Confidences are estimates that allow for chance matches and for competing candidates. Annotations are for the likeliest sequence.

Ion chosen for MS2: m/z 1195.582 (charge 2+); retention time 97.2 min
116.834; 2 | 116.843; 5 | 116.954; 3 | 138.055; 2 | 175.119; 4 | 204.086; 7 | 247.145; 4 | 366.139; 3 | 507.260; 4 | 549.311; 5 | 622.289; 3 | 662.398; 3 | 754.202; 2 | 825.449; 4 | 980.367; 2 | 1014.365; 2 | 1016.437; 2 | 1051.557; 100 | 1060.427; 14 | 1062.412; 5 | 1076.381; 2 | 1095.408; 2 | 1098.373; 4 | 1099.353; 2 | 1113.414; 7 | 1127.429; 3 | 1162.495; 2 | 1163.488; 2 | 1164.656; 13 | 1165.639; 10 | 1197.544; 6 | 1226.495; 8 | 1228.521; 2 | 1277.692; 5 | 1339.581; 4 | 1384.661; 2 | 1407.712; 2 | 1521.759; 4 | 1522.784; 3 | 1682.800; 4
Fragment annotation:
  175.12 y(1)
  247.15 b(2)
  507.26 b(4)
  549.31 y(4)
  622.29 b(5)
  662.40 y(5)
  825.45 y(6)
  1051.56 y(8)
  1095.41 b(9)-H2O
  1113.41 b(9)
  1164.66 y(9)
  1226.50 b(10)
  1339.58 b(11)
Best match: VFIM(+15.99)DSC(+57.02)DELIPEYLNFIR
Conf.: 99%
Other possibilities: none in contention
Elemental formula: C108H164N24O33S2 | Theoretical neutral mass: 2389.1334 Da | Explained intensity: 62% | Cleavages seen: 10 of 18 | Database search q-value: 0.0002 | Protein match: Heat shock protein HSP 90-beta (HSP90AB1, P08238) | Protein positions: 360-378 | Organism: Homo sapiens | Order not shown by the fragments: V1-F2, I3-M4, S6-E9, P12-E13, N16-I18

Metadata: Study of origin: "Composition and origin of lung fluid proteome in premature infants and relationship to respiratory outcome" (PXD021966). The sample under study is from Homo sapiens. Global proteomics of tracheal aspirate and plasma from intubated extremely premature infants with lung injury, to find the composition and origin of lung fluid proteins and candidate biomarkers of later respiratory outcome. This deposit contains tracheal aspirate and plasma runs from different infants. Recorded for this sample: material: tracheal aspirate; clinical group: intubated premature infant with lung injury. Digestion: trypsin. Fragmentation was carried out by HCD, with Q Exactive as the instrument.